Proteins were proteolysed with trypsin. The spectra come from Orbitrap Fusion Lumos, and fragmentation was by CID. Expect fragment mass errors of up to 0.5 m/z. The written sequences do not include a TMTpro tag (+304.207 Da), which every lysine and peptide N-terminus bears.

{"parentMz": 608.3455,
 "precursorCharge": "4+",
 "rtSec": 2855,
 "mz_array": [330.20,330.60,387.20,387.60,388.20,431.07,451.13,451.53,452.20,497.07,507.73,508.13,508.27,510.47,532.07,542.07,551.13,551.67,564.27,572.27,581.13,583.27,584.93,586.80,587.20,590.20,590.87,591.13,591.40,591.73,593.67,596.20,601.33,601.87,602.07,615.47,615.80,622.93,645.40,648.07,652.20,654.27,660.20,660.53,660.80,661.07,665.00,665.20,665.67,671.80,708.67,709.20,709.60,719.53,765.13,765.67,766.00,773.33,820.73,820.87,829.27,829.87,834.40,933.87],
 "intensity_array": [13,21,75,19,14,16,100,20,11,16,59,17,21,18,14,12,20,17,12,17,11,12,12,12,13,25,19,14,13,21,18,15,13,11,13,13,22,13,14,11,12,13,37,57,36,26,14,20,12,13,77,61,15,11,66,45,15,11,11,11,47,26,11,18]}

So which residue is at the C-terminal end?
It is lysine (K).

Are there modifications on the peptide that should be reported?
No, there is none to report.

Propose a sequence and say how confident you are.
1. VQQLQISVDQHGDNLK, almost certain, 99%

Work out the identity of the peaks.
451.13	y1
660.53	b3
665.67	y9++
709.20	y10++
765.67	y11++
829.27	y12++

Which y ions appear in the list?
y1, y9, y10, y11 and y12.

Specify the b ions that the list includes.
b3.

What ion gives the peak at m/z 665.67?
m/z 665.67 corresponds to y9++, i.e. the last 9 residues (VDQHGDNLK), charge 2+.

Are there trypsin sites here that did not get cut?
No missed sites.